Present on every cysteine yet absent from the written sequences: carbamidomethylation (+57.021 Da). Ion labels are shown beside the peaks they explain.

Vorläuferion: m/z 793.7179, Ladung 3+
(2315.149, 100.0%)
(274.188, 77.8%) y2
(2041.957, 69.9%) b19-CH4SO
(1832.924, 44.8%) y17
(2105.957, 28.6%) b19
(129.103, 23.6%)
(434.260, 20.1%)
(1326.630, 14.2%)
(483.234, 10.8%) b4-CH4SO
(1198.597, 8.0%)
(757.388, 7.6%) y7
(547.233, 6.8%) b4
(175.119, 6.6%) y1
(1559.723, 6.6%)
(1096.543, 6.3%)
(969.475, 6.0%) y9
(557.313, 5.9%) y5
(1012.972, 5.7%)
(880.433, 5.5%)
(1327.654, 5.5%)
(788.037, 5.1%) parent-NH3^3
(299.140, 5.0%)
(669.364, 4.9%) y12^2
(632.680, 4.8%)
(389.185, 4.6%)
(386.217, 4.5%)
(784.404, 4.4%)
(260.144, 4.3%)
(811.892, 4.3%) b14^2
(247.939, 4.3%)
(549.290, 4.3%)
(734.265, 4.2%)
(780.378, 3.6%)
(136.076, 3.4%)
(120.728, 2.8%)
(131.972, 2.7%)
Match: QM[+15.9949]RDPPEGDVIRPDAEPADVR
Conf.: 90%
PTMs: oxidation on M2; Formula: C98H159N31O36S; Calculated monoisotopic mass: 2378.1285 Da; Error: +1.4 ppm; Matched intensity: 53%; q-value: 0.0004; Organism: Trichoplusia ni; Stretches of unproven order: Q1-D4, P5-D9, V10-R12, P13-D14, A15-E16, P17-D19

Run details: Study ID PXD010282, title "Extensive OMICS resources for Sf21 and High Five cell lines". Species in the dataset: Spodoptera frugiperda and Trichoplusia ni. Recorded for this sample: strain: High Five; material: cells; extract: tryptic peptides, high pH reversed-phase prefractionated; method: MaxQuant Andromeda peak list, HCD FTMS. Digestion protease: trypsin. Fragment m/z values are singly charged equivalents where a charge could be assigned, and as recorded otherwise.